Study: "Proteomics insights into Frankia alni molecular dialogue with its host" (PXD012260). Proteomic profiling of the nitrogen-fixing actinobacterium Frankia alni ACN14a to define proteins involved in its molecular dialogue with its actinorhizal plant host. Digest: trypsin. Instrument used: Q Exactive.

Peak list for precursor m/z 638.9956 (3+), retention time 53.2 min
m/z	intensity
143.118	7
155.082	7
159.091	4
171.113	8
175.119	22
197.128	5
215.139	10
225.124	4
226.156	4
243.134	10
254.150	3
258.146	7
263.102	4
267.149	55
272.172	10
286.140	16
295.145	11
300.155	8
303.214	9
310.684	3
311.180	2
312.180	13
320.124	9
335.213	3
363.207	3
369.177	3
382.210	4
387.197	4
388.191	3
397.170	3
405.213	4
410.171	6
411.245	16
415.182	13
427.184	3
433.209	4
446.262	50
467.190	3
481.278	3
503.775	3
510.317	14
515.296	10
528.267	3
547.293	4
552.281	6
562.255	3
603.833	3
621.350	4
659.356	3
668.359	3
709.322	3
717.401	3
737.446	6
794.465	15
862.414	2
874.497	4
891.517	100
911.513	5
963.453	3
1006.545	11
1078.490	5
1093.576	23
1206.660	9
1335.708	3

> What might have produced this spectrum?
FFDGLELSDPGVQVVHR
Confidence in the match: very strong, 99%

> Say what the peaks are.
GL-CO internal at 143.118, PG internal at 155.082, GL internal at 171.113, y1 at 175.119, LE-CO internal at 215.139, LE-H2O internal at 225.124, LE internal at 243.134, PGV internal at 254.150, FD internal at 263.102, a2 at 267.149, DGL internal at 286.140, b2 at 295.145, GLE internal at 300.155, y5-NH3(2+) at 311.180, y2 at 312.180, FDG internal at 320.124, DPGV internal at 369.177, PGVQ internal at 382.210, b3 at 410.171, y3 at 411.245, DGLE internal at 415.182, FDGL internal at 433.209, y8(2+) at 446.262, b4 at 467.190, PGVQV internal at 481.278, y9(2+) at 503.775, y4 at 510.317, y10(2+) at 547.293, y11(2+) at 603.833, y5-NH3 at 621.350, y12-H2O(2+) at 659.356, y12(2+) at 668.359, b6 at 709.322, y6 at 737.446, y7 at 794.465, b16-NH3(2+) at 862.414, y8-NH3 at 874.497, y8 at 891.517, y9 at 1006.545, y10 at 1093.576, y11 at 1206.660, y12 at 1335.708

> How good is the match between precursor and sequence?
The computed m/z is 638.9951; the error is therefore +0.7 ppm.

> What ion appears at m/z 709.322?
The ion observed at m/z 709.322 is b6. It represents the first 6 residues (FFDGLE), charge 1+.

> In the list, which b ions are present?
b2, b3, b4 and b6.